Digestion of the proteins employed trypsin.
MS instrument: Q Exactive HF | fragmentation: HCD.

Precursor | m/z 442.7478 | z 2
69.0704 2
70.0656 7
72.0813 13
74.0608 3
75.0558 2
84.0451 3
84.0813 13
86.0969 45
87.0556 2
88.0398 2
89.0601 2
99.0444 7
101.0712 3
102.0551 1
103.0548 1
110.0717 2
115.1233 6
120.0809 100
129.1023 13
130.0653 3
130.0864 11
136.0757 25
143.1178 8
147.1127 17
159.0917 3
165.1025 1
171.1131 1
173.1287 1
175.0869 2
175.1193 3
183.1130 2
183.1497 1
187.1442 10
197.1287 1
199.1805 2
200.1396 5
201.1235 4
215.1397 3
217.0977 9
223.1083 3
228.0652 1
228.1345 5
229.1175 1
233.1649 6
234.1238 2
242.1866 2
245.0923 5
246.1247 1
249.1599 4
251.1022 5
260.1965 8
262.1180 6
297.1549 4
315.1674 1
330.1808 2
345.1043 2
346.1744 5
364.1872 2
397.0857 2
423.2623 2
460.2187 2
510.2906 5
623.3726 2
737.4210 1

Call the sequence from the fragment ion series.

The precursor appears at m/z 442.7478 with charge 2+; its neutral mass is 883.481 Da.

The y ions, taken from the C-terminus, build up from water plus a proton (19.018):
y1 147.1127: +128.0949 = K
y2 260.1965: +113.0838 = L/I
y3 423.2623: +163.0658 = Y
y4 510.2906: +87.0283 = S
y5 623.3726: +113.0820 = L/I
y6 737.4210: +114.0484 = N
Last y ion to MH+: 147.07 = F

Peptide match FNISYIK; calc. mass 883.480 Da. The steps do not tell L from I, so the letters chosen there are not shown by the ladders.

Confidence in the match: 0.99
Identified fragments: Imm-F 120.0809, Imm-L/I 86.0969, Imm-Y 136.0757, y1+ 147.1127, Imm-K-NH3 84.0813, y1-H2O+ 129.1023, y1-NH3+ 130.0864, y2+ 260.1965, b2+ 262.1180, internal NI 228.1345, internal SY 251.1022, y4+ 510.2906, b2-NH3+ 245.0923, internal NI-CO 200.1396, internal ISY-H2O 346.1744, internal IS 201.1235, internal NIS-H2O 297.1549, internal SY-CO 223.1083, y3+ 423.2623, a2+ 234.1238, internal ISY 364.1872, Imm-N 87.0556, internal IS-H2O 183.1130, y5+ 623.3726, y2-H2O+ 242.1866, internal NIS 315.1674, internal IS-CO 173.1287, y6+ 737.4210